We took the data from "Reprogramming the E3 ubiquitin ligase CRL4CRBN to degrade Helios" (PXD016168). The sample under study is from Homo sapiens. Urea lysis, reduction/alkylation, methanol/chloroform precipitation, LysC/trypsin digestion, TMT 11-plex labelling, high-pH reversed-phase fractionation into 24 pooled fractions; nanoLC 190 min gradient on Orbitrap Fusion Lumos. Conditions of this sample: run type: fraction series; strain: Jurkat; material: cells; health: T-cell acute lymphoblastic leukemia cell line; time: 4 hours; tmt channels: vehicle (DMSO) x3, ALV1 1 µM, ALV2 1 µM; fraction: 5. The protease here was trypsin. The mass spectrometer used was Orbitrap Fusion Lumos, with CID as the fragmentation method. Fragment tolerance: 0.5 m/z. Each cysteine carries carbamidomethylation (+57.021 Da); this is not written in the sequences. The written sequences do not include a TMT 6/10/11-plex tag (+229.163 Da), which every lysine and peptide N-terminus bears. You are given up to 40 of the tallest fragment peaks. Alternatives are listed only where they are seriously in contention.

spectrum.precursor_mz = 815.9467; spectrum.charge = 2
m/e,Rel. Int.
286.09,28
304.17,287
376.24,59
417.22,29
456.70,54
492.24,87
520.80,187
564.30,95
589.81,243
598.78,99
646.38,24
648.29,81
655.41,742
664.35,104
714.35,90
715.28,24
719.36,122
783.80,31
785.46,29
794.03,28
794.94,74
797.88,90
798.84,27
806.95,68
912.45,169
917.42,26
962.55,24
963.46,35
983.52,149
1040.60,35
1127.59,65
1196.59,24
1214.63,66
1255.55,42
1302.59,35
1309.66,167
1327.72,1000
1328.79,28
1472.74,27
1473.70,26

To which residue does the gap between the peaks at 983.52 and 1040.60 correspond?
Gap of 57.08 observed, consistent with residue mass 57.02 for glycine (G).

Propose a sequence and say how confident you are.
QQEVVVAGSSLPTS (almost certain)

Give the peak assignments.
{"y3-H2O": 286.09, "y3": 304.17, "y4": 417.22, "y7": 648.29, "b4": 714.35, "b4 iso1": 715.28, "y8": 719.36, "a5": 785.46, "parent-H2O^2": 806.95, "b6": 912.45, "y10": 917.42, "b7": 983.52, "b8": 1040.60, "b10-H2O": 1196.59, "b10": 1214.63, "y13-H2O": 1255.55, "b11-H2O": 1309.66, "b11": 1327.72, "b11 iso1": 1328.79}

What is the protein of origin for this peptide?
Golgi resident protein GCP60 (ACBD3, Q9H3P7), residues 307 to 320.

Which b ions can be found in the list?
b4, b6, b7, b8, b10 and b11.